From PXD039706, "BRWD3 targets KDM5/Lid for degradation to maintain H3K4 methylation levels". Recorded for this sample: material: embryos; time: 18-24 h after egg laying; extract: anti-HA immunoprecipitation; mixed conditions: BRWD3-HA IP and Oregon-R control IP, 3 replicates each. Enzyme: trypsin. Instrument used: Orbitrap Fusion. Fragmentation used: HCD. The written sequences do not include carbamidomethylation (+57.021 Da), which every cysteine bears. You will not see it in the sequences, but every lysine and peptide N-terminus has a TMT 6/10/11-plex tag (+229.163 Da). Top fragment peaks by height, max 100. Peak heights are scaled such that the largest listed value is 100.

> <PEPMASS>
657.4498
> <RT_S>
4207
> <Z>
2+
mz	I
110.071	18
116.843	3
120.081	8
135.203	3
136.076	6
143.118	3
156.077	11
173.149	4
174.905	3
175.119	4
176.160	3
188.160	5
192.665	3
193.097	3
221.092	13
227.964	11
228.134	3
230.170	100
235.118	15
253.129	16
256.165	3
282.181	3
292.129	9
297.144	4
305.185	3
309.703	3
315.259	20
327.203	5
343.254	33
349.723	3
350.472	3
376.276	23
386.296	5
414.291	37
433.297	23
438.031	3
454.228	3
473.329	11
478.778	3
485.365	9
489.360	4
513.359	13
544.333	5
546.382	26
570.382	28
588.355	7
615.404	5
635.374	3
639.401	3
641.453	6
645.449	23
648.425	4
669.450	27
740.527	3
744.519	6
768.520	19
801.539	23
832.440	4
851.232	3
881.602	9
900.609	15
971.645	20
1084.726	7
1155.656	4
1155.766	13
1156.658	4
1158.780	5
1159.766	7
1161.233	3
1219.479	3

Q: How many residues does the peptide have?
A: 9 amino acid residues.

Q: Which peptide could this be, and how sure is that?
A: IAVGVVIGK
Reliability: 99%

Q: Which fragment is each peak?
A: 228.134 [int(AVG)], 230.170 [cleaved tag], 256.165 [int(VGV)], 315.259 [a(1)], 327.203 [int(AVGV)], 343.254 [b(1)], 376.276 [y(1)], 386.296 [a(2)], 414.291 [b(2)], 433.297 [y(2)], 485.365 [a(3)], 513.359 [b(3)], 546.382 [y(3)], 570.382 [b(4)], 641.453 [a(5)], 645.449 [y(4)], 669.450 [b(5)], 740.527 [a(6)], 744.519 [y(5)], 768.520 [b(6)], 801.539 [y(6)], 881.602 [b(7)], 900.609 [y(7)], 971.645 [y(8)]

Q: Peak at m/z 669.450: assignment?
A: mz=669.450; ion=b(5); description=the first 5 residues (IAVGV), charge 1+

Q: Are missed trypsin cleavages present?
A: None present.